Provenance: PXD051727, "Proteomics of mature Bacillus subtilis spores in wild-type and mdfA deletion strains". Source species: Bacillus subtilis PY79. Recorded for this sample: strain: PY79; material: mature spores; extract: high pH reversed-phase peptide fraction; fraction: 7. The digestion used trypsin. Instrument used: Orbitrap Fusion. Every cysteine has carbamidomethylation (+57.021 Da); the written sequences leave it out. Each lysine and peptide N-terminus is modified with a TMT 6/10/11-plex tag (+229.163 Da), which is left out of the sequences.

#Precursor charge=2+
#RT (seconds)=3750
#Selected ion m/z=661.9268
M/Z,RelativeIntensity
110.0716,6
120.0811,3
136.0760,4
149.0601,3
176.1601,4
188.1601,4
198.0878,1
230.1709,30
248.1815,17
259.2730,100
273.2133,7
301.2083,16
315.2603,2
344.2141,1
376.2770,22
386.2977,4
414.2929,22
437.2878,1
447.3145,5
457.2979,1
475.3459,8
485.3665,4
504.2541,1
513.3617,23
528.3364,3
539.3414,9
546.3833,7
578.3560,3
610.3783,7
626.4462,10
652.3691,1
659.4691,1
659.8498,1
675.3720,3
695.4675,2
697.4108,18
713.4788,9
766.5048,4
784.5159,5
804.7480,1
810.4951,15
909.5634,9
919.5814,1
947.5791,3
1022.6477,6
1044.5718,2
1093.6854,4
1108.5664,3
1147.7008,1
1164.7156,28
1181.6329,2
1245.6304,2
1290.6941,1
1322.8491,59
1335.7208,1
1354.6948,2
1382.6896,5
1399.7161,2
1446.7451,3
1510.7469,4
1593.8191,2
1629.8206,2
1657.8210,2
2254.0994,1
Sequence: ALVISAYK
Conf.: confident, 99%
Modifications: only the fixed ones; Formula: C57[13C]8H109N11[15N]2O15; Precursor error: +1.2 ppm; Species: Bacillus subtilis; Precursor neutral mass: 1321.839 Da; Order not shown by the fragments: none
Ions assigned: y1 +K at 376.2770, y2 +Y at 539.3414, y3 +A at 610.3783, y4 +S at 697.4108, y5 +I at 810.4951, y6 +V at 909.5634, y7 +L at 1022.6477, b1 +A at 301.2083, b2 +L at 414.2929, b3 +V at 513.3617, b4 +I at 626.4462, b5 +S at 713.4788, b6 +A at 784.5159, b7 +Y at 947.5791, b5-H2O at 695.4675, b6-H2O at 766.5048, a1 at 273.2133, a2 at 386.2977, a3 at 485.3665, a7 at 919.5814, prec at 1322.8491, Imm-Y at 136.0760, cleaved tag at 230.1709